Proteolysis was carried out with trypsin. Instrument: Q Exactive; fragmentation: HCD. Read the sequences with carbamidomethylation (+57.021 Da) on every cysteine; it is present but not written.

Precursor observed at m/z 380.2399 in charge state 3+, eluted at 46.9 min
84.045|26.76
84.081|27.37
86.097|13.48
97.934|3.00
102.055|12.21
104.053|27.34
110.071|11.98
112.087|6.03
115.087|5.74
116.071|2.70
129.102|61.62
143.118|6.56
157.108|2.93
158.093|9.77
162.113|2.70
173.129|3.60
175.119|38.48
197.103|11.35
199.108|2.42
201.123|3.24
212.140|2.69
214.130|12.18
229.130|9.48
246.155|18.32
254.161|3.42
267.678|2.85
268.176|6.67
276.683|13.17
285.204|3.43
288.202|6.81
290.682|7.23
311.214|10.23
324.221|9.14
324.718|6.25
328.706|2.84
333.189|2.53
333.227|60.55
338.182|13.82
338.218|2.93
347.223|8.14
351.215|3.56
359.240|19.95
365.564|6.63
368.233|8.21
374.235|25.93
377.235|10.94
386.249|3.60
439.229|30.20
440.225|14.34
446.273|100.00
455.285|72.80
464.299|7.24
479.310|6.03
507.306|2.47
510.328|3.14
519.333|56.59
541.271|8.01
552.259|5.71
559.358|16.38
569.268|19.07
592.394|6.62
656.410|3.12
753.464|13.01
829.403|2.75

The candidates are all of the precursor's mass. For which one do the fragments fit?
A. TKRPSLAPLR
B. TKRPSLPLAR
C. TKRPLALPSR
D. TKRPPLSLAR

D, which is TKRPPLSLAR.

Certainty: 99%
Peak identities:
- 84.081: imm. K-NH3
- 86.097: imm. L/I
- 112.087: imm. R-NH3
- 157.108: y1-H2O
- 158.093: y1-NH3
- 173.129: internal LS-CO
- 175.119: y1
- 201.123: internal LS
- 212.140: b2-H2O
- 229.130: y2-NH3
- 246.155: y2
- 254.161: internal RP
- 285.204: internal KR
- 290.682: b5 2+
- 328.706: y6 2+
- 338.218: b6-H2O 2+
- 347.223: b6 2+
- 351.215: internal RPP
- 359.240: y3
- 368.233: y7-H2O 2+
- 374.235: prec-H2O 3+
- 377.235: y7 2+
- 386.249: b3
- 446.273: y4
- 455.285: y8 2+
- 464.299: internal RPPL
- 479.310: internal KRPP
- 510.328: y9-H2O 2+
- 519.333: y9 2+
- 559.358: y5
- 656.410: y6
- 753.464: y7